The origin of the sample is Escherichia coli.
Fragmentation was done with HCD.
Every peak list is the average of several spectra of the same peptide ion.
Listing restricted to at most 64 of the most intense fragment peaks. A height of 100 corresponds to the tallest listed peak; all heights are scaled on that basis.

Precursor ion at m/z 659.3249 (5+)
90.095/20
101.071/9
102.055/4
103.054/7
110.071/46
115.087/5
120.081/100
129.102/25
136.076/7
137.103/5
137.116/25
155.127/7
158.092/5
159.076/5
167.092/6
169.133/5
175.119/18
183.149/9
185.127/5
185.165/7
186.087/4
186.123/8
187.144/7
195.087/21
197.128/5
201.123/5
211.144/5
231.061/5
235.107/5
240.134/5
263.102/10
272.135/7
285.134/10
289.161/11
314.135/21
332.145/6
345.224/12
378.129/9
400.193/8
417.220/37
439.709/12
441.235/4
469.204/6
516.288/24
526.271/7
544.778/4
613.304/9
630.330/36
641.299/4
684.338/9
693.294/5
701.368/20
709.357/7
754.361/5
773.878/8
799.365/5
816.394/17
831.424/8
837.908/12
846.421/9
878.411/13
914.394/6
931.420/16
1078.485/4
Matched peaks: 101.071 Q immonium | 102.055 E immonium | 110.071 H immonium | 120.081 F immonium | 158.092 y1-NH3 | 167.092 a2 | 175.119 y1 | 183.149 int PL-CO | 186.087 int AN | 186.123 int GK | 195.087 b2 | 211.144 int PL | 231.061 int DD | 235.107 b4²⁺ | 263.102 int FD | 272.135 y2-NH3 | 289.161 y2 | 314.135 b3-H2O | 332.145 b3 | 378.129 int FDD | 400.193 y3-NH3 | 417.220 y3 | 439.709 b8²⁺ | 441.235 int PLTE | 469.204 b4 | 516.288 y4 | 544.778 b10²⁺ | 613.304 y5-NH3 | 630.330 y5 | 684.338 y6-NH3 | 693.294 b6 | 701.368 y6 | 709.357 b13²⁺ | 773.878 b14²⁺ | 799.365 y7-NH3 | 816.394 y7 | 837.908 b15²⁺ | 878.411 b8 | 914.394 y8-NH3 | 931.420 y8 | 1078.485 y9
Best match: HGHHSHGKPLTEVEQKAANGVFDDANVQNR
ID confidence: very strong
Competing matches: none
PTMs: none | Formula: C139H214N48O46 | Share of listed intensity explained: 74% | Bond coverage: 18 of 29 | Protein: Metal-binding protein ZinT (zinT, P76344) | Protein positions: 24-53 | Residues whose order the peaks leave open: H1-G2, S5-H6, G7-K8, P9-L10, T11-V13, K16-V21